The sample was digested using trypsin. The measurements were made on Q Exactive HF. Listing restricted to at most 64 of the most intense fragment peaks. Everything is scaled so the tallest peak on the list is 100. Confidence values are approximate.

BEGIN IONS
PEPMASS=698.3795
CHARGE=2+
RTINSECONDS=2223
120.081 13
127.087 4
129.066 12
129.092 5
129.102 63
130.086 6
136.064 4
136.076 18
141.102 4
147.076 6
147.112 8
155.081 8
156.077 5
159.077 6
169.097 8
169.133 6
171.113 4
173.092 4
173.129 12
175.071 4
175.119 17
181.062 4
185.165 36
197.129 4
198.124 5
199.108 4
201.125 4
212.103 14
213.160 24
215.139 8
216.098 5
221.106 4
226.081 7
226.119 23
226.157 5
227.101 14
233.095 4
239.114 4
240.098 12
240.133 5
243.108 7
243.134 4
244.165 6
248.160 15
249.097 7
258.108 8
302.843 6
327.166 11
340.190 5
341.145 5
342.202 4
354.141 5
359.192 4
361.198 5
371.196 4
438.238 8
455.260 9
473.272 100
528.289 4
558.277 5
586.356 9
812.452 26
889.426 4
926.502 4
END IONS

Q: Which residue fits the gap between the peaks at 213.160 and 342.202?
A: Gap: 129.042 | Match: glutamate (E) | Residue mass: 129.043

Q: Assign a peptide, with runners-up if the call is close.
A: VLEQNPEIPQTK (confidence 0.99)

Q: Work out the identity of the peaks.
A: y1-H2O at 129.102 | y1-NH3 at 130.086 | y1 at 147.112 | a2 at 185.165 | b2 at 213.160 | y2 at 248.160 | internal PQT at 327.166 | internal PEI at 340.190 | internal NPE at 341.145 | b3 at 342.202 | y3-NH3 at 359.192 | y4-H2O at 455.260 | y4 at 473.272 | y5 at 586.356 | y7 at 812.452 | y8 at 926.502

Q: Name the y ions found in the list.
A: y1, y2, y4, y5, y7 and y8.

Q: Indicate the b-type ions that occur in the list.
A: b2 and b3.

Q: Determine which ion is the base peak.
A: Ion y4 is the peak at m/z 473.272: the last 4 residues (PQTK), charge 1+.

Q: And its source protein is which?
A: Manganese lipoxygenase (CNMCM8927_003867, A0AAN6BQV6, Aspergillus lentulus), residues 56 to 67 (shared; other genes: 1).